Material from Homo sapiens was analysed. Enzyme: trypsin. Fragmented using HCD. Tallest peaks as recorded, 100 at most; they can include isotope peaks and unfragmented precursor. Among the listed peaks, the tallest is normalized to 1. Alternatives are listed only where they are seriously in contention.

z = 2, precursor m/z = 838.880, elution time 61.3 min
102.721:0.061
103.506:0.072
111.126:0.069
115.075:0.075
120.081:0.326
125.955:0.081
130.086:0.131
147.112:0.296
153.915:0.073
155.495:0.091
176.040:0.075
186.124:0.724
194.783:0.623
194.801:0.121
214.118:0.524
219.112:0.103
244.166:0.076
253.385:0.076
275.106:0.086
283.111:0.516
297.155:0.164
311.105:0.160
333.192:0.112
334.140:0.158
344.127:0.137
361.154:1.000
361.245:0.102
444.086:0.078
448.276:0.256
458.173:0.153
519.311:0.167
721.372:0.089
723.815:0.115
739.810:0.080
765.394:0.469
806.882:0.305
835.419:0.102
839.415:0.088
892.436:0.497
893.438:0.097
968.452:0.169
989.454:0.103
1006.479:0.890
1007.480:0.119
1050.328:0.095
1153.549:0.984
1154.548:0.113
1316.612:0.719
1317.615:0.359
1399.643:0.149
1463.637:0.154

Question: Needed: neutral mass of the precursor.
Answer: 1675.745 Da, i.e. (m/z − 1.00728) × 2.

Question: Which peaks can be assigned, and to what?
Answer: 120.081 immonium F, 130.086 y1-17, 147.112 y1, 186.124 a2, 214.118 b2, 283.111 internal-M[+15.9949]Y-28, 297.155 b3-64, 311.105 internal-M[+15.9949]Y, 344.127 b3-17, 361.154 b3, 361.245 y3, 448.276 y4, 458.173 internal-M[+15.9949]YF, 519.311 y5, 721.372 y7, 723.815 y13-17^2, 806.882 prec-64^2, 835.419 y8, 892.436 y9, 893.438 y9+i, 989.454 y10-17, 1006.479 y10, 1007.480 y10+i, 1153.549 y11, 1154.548 y11+i, 1316.612 y12, 1317.615 y12+i, 1399.643 y13-64, 1463.637 y13

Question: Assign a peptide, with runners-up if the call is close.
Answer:
1) NVM[+15.9949]YFNGNSDASTIK [almost certain]

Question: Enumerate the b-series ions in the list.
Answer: b2 and b3.

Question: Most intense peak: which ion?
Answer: The signal at m/z 361.154 is annotated b3: the first 3 residues (NVM), charge 1+.

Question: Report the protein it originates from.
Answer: Coagulation factor V (F5, P12259), residues 2014 to 2028.